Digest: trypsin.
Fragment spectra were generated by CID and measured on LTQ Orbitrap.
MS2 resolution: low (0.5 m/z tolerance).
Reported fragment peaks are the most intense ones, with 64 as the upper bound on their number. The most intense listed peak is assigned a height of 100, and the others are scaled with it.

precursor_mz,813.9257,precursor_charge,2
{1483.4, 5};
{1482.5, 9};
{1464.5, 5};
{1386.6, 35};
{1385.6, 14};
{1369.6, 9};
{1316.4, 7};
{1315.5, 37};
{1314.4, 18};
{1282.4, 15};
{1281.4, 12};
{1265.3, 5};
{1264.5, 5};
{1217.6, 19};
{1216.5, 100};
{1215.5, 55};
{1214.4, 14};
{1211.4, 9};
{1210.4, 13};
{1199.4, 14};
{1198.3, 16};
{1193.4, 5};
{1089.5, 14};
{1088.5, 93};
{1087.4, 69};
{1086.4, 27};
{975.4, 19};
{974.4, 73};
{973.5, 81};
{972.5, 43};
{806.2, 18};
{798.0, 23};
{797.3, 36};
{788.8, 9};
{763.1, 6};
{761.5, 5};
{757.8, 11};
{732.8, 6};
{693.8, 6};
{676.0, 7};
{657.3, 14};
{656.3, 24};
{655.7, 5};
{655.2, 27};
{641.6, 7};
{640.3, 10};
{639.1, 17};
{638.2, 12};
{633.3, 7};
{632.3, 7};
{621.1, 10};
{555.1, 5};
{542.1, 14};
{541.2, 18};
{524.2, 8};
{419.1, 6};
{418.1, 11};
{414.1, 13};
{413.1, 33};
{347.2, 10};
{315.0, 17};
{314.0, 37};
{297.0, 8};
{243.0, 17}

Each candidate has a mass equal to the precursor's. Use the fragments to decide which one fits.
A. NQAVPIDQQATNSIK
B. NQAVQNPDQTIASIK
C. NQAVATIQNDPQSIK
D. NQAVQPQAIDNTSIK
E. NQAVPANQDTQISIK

Chosen: B (NQAVQNPDQTIASIK).

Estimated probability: 99%
What each peak is: y3 (347.2); y4 (418.1); y6 (632.3); y9 (972.5); y10 (1086.4); y11 (1214.4); b2 (243.0); b3 (314.0); b4 (413.1); b5 (541.2); b6 (655.2); b3-NH3 (297.0); b5-NH3 (524.2); b6-NH3 (638.2); b4+i (414.1)